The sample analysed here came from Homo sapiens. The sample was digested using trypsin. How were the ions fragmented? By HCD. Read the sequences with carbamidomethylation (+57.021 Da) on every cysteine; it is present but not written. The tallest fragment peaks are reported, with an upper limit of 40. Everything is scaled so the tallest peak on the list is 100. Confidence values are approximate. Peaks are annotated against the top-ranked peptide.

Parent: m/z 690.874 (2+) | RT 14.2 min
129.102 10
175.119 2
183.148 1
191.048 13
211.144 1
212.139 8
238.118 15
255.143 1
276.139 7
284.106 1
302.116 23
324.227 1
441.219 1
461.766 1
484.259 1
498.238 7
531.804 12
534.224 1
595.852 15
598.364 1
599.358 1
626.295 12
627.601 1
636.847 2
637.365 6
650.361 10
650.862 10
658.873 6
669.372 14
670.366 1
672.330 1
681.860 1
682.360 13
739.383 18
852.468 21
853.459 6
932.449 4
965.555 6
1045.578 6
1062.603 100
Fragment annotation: 175.119: y1 +R | 441.219: y3 +HE | 498.238: y4 +G | 626.295: y5 +Q | 739.383: y6 +L | 852.468: y7 +L | 965.555: y8 +I | 1062.603: y9 +P | 531.804: y9^2+ | 595.852: y10^2+ +K | 191.048: b1 +[+43.0058]-M[+15.9949] | 1045.578: y9-NH3 | 255.143: b2-CH4SO | 302.116: b2-NH3 | 461.766: b8-H2O^2+ | 658.873: precursor-CH4SO^2+ | 681.860: precursor-H2O^2+ | 682.360: precursor-NH3^2+ | 183.148: int(PI-CO) | 211.144: int(PI) | 324.227: int(PIL)
ID: [+43.0058]-M[+15.9949]KPILLQGHER
Probability correct: 99%
Modified residues: carbamylation on the N-terminus and oxidation on M1; Molecular formula: C59H101N19O17S; Calculated monoisotopic mass: 1379.7344 Da; Cleavages seen: 9 of 10; From protein: Eukaryotic translation initiation factor 3 subunit I (EIF3I, Q13347); Position in protein: 1-11; Taxon: Homo sapiens; Neutral mass: 1379.733 Da